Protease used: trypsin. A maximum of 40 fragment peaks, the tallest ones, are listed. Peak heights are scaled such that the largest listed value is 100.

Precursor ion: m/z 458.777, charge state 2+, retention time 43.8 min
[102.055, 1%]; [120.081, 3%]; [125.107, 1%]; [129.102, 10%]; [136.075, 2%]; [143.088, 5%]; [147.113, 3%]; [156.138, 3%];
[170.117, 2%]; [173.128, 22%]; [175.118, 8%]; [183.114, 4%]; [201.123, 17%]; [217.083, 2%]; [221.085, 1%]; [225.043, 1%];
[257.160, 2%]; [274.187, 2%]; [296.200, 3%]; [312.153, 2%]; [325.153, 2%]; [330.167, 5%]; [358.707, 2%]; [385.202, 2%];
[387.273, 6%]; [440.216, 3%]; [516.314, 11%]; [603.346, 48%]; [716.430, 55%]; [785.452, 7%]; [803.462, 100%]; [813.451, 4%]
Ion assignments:
- 175.12: y1 +R
- 274.19: y2 +V
- 387.27: y3 +L
- 516.31: y4 +E
- 603.35: y5 +S
- 716.43: y6 +L
- 803.46: y7 +S
- 201.12: b2 +IS
- 257.16: y2-NH3
- 785.45: y7-H2O
- 183.11: b2-H2O
- 296.20: b3-H2O
- 173.13: a2
- 217.08: SE internal
- 312.15: LSE-H2O internal
- 330.17: LSE internal
- 102.06: imm E
Possible identities:
- ISLSELVR	0.99
PTMs: none | Explained intensity: 87% | Order taken from the database: none